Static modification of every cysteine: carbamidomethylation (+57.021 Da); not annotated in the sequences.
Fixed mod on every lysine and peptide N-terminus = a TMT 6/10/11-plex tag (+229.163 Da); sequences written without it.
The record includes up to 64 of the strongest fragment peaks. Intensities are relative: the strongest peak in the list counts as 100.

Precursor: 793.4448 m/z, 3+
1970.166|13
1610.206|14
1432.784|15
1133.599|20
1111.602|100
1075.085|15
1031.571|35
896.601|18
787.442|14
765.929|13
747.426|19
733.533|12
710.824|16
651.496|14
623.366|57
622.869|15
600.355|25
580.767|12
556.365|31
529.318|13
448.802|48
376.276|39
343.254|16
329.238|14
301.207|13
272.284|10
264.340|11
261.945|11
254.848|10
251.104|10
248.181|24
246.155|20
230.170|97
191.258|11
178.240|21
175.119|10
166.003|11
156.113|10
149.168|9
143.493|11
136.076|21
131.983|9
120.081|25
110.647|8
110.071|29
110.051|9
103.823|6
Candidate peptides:
* AVEAFTAVDSFDYKK (prob. 0.99)
Mods: only the fixed ones
Formula: C102[13C]12H175N20[15N]3O31
Bond coverage: 9 of 14
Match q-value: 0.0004
Organism: Felis catus
Neutral mass: 2377.313 Da
Residues whose order the peaks leave open: V2-E3, A7-D9, S10-D12
Identified fragments: 376.276 is y1, 733.533 is y2, 896.601 is y3, 448.802 is y3^2, 623.366 is y6^2, 765.929 is y9^2, 301.207 is b1, 529.318 is b3, 600.355 is b4, 747.426 is b5, 1133.599 is b9, 787.442 is precursor-H2O^3, 120.081 is F immonium, 136.076 is Y immonium, 230.170 is tag ion

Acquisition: The analysed material came from Felis catus. The digest was prepared with trypsin. The measurements were made on Orbitrap Fusion Lumos.